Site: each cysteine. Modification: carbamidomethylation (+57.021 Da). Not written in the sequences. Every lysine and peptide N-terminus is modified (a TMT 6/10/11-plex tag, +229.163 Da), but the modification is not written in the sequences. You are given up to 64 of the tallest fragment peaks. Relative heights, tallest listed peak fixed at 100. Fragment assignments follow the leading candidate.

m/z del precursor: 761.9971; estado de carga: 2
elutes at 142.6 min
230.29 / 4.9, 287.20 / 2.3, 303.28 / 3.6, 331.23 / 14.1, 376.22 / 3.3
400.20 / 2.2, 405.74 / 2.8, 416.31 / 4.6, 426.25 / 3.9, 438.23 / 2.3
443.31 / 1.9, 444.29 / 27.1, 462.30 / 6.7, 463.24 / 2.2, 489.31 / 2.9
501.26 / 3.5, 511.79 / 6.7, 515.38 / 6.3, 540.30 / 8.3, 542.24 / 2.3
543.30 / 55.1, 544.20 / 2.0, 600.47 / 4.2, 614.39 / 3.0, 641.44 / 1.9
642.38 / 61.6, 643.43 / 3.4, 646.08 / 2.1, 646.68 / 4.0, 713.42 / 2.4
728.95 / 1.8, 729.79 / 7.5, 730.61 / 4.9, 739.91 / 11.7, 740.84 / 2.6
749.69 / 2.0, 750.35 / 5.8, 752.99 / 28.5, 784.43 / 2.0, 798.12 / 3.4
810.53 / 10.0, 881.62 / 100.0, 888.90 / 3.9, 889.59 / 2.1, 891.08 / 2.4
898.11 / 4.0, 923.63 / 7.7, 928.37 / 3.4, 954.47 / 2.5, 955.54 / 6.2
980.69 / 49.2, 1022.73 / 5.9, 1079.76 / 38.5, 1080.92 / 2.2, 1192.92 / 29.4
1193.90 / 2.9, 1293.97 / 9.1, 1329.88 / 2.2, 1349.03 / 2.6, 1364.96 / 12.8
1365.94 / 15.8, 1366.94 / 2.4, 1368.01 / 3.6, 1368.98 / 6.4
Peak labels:
303.28 a1
331.23 y3 or b1
416.31 a2
444.29 y4 or b2
501.26 y5
515.38 a3
540.30 y11(2+)
543.30 b3
544.20 b3+i
600.47 y6
614.39 a4
642.38 b4
643.43 b4+i
713.42 y7
752.99 prec-18(2+)
810.53 b6
881.62 y9
923.63 b7
980.69 y10
1022.73 b8
1079.76 y11
1080.92 y11+i
1192.92 b10 or y12
1349.03 b12
Rank 1: TLVVPAIVGLVGR
Est. probability: 0.99
Elemental formula: C68[13C]4H128N17[15N]O17
Calculated monoisotopic mass: 1521.9809 Da
Precursor error: -0.8 ppm
Intensity explained: 73%
Cleavages seen: 7 of 12
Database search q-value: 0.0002
Residues whose order the peaks leave open: T1-L2, P5-A6, G9-G12

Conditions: Sample source (organism): Paratrimastix pyriformis. The sample: material: cells; tmt channels: differential centrifugation subcellular fractions (LOPIT). Digestion protease: trypsin. Tandem mass spectra were obtained on Orbitrap Fusion by means of CID fragmentation. Fragment masses are of low resolution, good to about 0.5 m/z.